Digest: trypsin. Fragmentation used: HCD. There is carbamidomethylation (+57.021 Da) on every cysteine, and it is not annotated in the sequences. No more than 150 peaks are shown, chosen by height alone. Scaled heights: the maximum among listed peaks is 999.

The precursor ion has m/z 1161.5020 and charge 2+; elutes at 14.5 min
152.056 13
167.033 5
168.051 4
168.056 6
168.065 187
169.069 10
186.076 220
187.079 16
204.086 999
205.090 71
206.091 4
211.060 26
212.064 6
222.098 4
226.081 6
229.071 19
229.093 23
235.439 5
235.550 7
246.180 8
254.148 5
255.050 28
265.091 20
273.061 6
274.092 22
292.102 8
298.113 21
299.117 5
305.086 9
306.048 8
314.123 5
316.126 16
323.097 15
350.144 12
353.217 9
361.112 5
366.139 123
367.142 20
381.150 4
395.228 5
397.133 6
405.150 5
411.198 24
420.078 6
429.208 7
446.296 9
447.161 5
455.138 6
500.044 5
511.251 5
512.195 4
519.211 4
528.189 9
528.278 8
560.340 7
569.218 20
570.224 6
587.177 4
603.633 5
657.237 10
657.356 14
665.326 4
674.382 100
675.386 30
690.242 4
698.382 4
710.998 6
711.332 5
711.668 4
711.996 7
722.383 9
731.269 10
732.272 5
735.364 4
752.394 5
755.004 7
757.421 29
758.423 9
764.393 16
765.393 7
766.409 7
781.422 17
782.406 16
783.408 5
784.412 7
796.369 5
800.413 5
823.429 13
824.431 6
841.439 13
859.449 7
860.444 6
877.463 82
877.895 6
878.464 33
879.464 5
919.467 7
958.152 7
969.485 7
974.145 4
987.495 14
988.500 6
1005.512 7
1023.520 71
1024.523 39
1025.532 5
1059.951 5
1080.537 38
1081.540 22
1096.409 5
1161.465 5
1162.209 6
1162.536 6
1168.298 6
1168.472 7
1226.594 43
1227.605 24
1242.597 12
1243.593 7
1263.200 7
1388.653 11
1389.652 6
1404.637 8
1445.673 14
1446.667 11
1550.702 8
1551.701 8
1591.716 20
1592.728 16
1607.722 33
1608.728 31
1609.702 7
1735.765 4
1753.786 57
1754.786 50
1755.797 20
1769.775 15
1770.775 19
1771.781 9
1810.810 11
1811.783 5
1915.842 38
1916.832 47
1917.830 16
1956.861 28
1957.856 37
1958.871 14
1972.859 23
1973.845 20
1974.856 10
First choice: no peptide assigned
Measured neutral mass: 2320.989 Da